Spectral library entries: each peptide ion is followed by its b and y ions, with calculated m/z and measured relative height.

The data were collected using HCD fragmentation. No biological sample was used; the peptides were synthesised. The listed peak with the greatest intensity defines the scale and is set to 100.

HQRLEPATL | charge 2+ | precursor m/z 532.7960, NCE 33
132.102 <20%> y1
233.150 <56%> y2
266.125 <10%> b2
268.159 <3%> b4++
332.680 <44%> b5++
381.206 <65%> b6++
401.239 <20%> y4
416.725 <93%> b7++
422.226 <9%> b3
467.249 <47%> b8++
535.310 <7%> b4
664.353 <100%> b5
761.405 <4%> b6
799.467 <16%> y7
832.442 <73%> b7
927.526 <40%> y8
933.490 <14%> b8

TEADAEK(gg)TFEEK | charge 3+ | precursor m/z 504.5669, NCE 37
147.113 <25%> y1
203.103 <100%> y3++
231.098 <43%> b2
276.155 <32%> y2
302.135 <4%> b3
327.161 <2%> y5++
405.198 <17%> y3
417.162 <5%> b4
448.230 <2%> y6++
488.199 <2%> b5
512.751 <1%> y7++
548.269 <4%> y8++
552.266 <33%> y4
554.251 <3%> b9++
653.314 <56%> y5
895.452 <18%> y6
1024.495 <9%> y7
1095.532 <6%> y8
1210.559 <2%> y9

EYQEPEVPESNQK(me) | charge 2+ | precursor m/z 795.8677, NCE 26
293.113 <3%> b2
403.230 <1%> y3
421.172 <13%> b3
490.262 <3%> y4
521.264 <15%> y9++
550.214 <18%> b4
585.786 <2%> y10++
619.305 <1%> y5
649.815 <5%> y11++
716.357 <60%> y6
776.310 <1%> b6
815.426 <7%> y7
875.378 <10%> b7
944.468 <3%> y8
1041.521 <100%> y9
1170.564 <15%> y10
1298.622 <1%> y11

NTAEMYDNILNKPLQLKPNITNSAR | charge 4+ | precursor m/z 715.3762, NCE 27
175.119 <3%> y1
216.098 <61%> b2
287.135 <10%> b3
416.178 <12%> b4
436.733 <10%> y8++
484.616 <1%> y13+++
500.780 <5%> y9++
547.218 <3%> b5
548.279 <4%> y5
557.322 <3%> y10++
565.328 <3%> y15+++
603.023 <5%> y16+++
621.352 <3%> y11++
640.718 <1%> y17+++
677.894 <3%> y12++
678.732 <9%> y18+++
717.074 <19%> y19+++
726.420 <30%> y13++
771.429 <48%> y20+++
775.406 <3%> y7
790.468 <6%> y14++
815.109 <52%> y21+++
847.489 <17%> y15++
858.123 <71%> y22+++
872.458 <57%> y8
881.802 <100%> y23+++
904.031 <21%> y16++
915.485 <5%> y24+++
960.573 <4%> y17++
1000.553 <5%> y9
1075.108 <8%> y19++
1113.637 <1%> y10

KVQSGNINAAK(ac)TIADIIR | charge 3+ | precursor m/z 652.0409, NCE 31
175.119 <13%> y1
228.171 <2%> b2
288.203 <6%> y2
356.229 <6%> b3
401.287 <20%> y3
421.230 <8%> b8++
456.749 <21%> b9++
486.298 <9%> y8++
516.314 <16%> y4
577.320 <3%> b11++
587.351 <60%> y5
614.326 <15%> b6
627.844 <8%> b12++
700.435 <53%> y6
727.410 <17%> b7
801.483 <100%> y7
841.453 <18%> b8
912.490 <16%> b9
913.510 <2%> y17++
971.588 <46%> y8
983.527 <25%> b10
1042.625 <21%> y9
1113.663 <8%> y10
1153.632 <3%> b11

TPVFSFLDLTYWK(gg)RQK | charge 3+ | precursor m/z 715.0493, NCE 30
147.113 <2%> y1
199.108 <18%> b2
298.176 <16%> b3
430.248 <2%> y5++
431.272 <4%> y3
445.245 <5%> b4
511.780 <3%> y6++
532.277 <2%> b5
562.304 <2%> y7++
618.846 <10%> y8++
673.410 <4%> y4
676.359 <5%> y9++
732.902 <10%> y10++
806.436 <17%> y11++
849.952 <53%> y12++
859.490 <7%> y5
907.456 <3%> b8
923.486 <100%> y13++
973.020 <45%> y14++
1021.547 <7%> y15++
1022.553 <9%> y6
1123.601 <5%> y7
1236.685 <3%> y8
1351.712 <3%> y9

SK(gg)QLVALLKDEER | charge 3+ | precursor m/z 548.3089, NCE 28
175.119 <4%> y1
304.162 <11%> y2
330.177 <13%> b2
335.698 <2%> b5++
338.667 <6%> y5++
371.216 <2%> b6++
395.209 <6%> y6++
427.758 <2%> b7++
433.204 <5%> y3
451.751 <5%> y7++
458.236 <7%> b3
487.269 <12%> y8++
536.803 <18%> y9++
548.231 <21%> y4
571.320 <6%> b4
593.346 <30%> y10++
605.861 <3%> b10++
657.375 <100%> y11++
670.388 <11%> b5
676.326 <21%> y5
734.904 <1%> b12++
741.425 <10%> b6
778.444 <2%> y12++
789.410 <13%> y6
854.509 <8%> b7
902.494 <5%> y7
967.594 <4%> b8
973.531 <6%> y8
1072.600 <3%> y9

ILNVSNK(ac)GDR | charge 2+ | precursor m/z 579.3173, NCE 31
175.119 <9%> y1
227.175 <30%> b2
290.146 <1%> y2
341.218 <28%> b3
347.167 <8%> y3
409.212 <2%> y7++
440.287 <2%> b4
466.233 <2%> y8++
517.273 <6%> y4
522.775 <2%> y9++
631.316 <14%> y5
718.348 <87%> y6
817.416 <32%> y7
931.459 <100%> y8
1044.543 <13%> y9

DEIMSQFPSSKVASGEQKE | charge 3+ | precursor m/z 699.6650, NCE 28
148.060 <10%> y1
245.077 <91%> b2
276.155 <8%> y2
358.161 <39%> b3
404.214 <5%> y3
489.201 <5%> b4
575.291 <3%> y11++
590.278 <6%> y5
623.817 <37%> y12++
677.310 <11%> y6
697.352 <30%> y13++
748.347 <11%> y7
761.381 <9%> y14++
804.897 <84%> y15++
847.416 <6%> y8
851.360 <3%> b7
870.417 <100%> y16++
926.959 <32%> y17++
1246.627 <15%> y12
1393.696 <2%> y13

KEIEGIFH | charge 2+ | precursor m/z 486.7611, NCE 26
156.077 <100%> y1
258.145 <9%> b2
303.145 <49%> y2
371.229 <11%> b3
416.229 <3%> y3
473.251 <26%> y4
500.271 <6%> b4
557.293 <4%> b5
602.293 <26%> y5
670.377 <19%> b6
715.377 <67%> y6
817.445 <37%> b7
844.420 <57%> y7

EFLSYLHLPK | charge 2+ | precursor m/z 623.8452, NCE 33
147.113 <18%> y1
244.166 <100%> y2
277.118 <89%> b2
357.250 <33%> y3
385.732 <7%> y6++
390.202 <9%> b3
429.248 <23%> y7++
477.234 <2%> b4
485.790 <23%> y8++
494.309 <28%> y4
559.324 <8%> y9++
607.393 <32%> y5
640.298 <2%> b5
753.382 <2%> b6
770.456 <34%> y6
857.488 <87%> y7
890.441 <8%> b7
970.572 <42%> y8
1003.525 <6%> b8
1117.641 <2%> y9

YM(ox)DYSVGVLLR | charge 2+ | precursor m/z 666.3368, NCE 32
175.119 <11%> y1
288.203 <6%> y2
311.106 <21%> b2
401.287 <14%> y3
426.133 <34%> b3
500.355 <4%> y4
557.377 <43%> y5
584.805 <2%> y10++
589.196 <2%> b4
656.445 <23%> y6
743.477 <56%> y7
906.541 <34%> y8
1021.568 <100%> y9
1168.603 <5%> y10

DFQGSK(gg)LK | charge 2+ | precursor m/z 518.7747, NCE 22
147.113 <13%> y1
260.197 <6%> y2
263.103 <34%> b2
387.727 <53%> y6++
391.161 <20%> b3
448.183 <6%> b4
461.261 <44%> y7++
502.335 <7%> y3
535.215 <2%> b5
589.367 <13%> y4
646.388 <100%> y5
774.447 <51%> y6
777.353 <2%> b6
890.437 <11%> b7
921.515 <3%> y7